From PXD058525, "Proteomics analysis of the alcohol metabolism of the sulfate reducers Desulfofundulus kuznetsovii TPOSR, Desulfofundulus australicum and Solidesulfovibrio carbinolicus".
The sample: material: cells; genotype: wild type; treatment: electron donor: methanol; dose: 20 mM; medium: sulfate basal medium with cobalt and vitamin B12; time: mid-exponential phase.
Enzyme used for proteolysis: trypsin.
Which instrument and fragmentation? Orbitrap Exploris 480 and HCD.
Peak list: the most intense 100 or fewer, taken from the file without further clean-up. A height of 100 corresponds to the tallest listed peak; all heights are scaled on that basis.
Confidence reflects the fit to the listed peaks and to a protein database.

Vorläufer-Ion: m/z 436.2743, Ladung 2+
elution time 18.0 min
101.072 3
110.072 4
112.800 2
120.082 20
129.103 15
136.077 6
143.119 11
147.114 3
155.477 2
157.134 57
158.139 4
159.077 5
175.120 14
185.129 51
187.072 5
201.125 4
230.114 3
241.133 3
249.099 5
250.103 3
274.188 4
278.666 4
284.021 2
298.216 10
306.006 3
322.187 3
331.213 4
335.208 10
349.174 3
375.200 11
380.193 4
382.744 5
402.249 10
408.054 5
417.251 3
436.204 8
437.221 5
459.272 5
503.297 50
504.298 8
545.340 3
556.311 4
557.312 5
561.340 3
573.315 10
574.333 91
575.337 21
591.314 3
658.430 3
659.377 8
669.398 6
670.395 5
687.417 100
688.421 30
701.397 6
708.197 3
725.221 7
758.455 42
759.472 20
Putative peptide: LALATQVR
How sure: 99%
Mods: none
Formula: C38H70N12O11
Intensity explained: 70%
Bond coverage: 7 of 7
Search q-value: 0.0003
From protein: Multidrug transporter AcrB (C3Y92_00850, A0A4P6HHP1)
Location: 721-728
Neutral mass: 870.534 Da
Order not shown by the fragments: none
What each peak is:
ion	m/z
y1	175.120
y2	274.188
y3	402.249
y4	503.297
y5	574.333
y6	687.417
y7	758.455
b2	185.129
b3	298.216
y5-NH3	557.312
y5-H2O++	278.666
y6-H2O++	335.208
a2	157.134
internal TQ	230.114
immonium Q	101.072
a2 M+1	158.139
y4 M+1	504.298
y5 M+1	575.337
y6 M+1	688.421